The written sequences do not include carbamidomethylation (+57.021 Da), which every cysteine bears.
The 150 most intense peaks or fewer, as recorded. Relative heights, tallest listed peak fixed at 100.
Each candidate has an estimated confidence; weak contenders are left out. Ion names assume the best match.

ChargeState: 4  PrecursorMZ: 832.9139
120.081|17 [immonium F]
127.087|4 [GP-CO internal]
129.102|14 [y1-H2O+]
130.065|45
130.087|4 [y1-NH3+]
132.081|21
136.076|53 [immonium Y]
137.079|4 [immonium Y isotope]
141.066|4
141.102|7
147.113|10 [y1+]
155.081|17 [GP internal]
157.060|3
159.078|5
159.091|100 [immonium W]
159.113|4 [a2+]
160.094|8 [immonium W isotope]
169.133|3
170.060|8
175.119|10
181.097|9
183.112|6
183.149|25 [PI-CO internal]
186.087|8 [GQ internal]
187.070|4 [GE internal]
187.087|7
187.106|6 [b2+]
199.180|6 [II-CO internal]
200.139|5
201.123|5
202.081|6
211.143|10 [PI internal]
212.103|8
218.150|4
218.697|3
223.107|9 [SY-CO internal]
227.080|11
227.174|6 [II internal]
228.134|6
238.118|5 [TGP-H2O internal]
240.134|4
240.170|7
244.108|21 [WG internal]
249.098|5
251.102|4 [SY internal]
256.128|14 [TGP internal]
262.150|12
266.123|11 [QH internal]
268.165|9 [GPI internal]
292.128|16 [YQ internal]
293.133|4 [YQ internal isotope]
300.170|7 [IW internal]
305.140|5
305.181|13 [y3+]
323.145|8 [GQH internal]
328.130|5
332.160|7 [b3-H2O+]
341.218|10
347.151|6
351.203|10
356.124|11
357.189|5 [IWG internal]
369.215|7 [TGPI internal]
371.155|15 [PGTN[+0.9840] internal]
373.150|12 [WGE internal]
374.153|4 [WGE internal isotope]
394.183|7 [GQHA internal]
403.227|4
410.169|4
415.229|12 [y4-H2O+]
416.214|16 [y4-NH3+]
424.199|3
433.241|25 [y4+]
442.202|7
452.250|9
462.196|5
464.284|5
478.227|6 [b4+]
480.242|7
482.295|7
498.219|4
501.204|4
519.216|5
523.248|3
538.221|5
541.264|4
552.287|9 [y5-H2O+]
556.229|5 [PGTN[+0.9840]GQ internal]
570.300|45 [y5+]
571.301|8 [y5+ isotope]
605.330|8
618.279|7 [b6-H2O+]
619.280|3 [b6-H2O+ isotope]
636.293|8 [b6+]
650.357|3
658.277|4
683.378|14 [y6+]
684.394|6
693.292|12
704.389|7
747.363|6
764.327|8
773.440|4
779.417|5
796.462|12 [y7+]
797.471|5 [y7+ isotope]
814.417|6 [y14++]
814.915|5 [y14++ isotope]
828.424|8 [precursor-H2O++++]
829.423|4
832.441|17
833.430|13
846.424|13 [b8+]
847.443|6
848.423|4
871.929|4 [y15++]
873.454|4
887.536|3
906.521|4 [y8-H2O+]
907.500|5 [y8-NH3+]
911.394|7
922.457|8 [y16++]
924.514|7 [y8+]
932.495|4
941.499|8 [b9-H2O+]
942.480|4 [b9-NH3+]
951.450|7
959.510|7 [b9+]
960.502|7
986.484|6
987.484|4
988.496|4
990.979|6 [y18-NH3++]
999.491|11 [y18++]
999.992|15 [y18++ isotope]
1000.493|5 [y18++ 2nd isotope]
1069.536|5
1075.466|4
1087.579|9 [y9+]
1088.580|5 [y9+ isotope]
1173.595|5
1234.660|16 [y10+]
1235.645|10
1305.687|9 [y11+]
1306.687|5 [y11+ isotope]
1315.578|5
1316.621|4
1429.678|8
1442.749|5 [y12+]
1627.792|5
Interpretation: VSYQTGPIIWGEPGTN[+0.9840]GQHAFYQLIHQGTK - 0.95
Modified residues: deamidation on N16
Molecular formula: C152H222N40O45
Calculated monoisotopic mass: 3327.6313 Da
Share of listed intensity explained: 61%
Bond coverage: 20 of 29
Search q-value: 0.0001
Protein match: Glucose-6-phosphate isomerase (pgi, B4EYR8)
Location: 368-397
Order taken from the database: V1-S2, Y3-Q4, T5-G6, P7-I8, W10-E12, P13-G14, G17-Q18, G28-T29

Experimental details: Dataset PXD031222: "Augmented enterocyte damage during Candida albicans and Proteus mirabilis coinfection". Species listed for the study: Candida albicans and Proteus mirabilis HI4320. Sample details: strain: HI4320; medium: KBM cell culture medium; treatment: none (unconditioned medium); time: 5 h. The peptides come from proteins digested with trypsin. Data acquired on Q Exactive HF.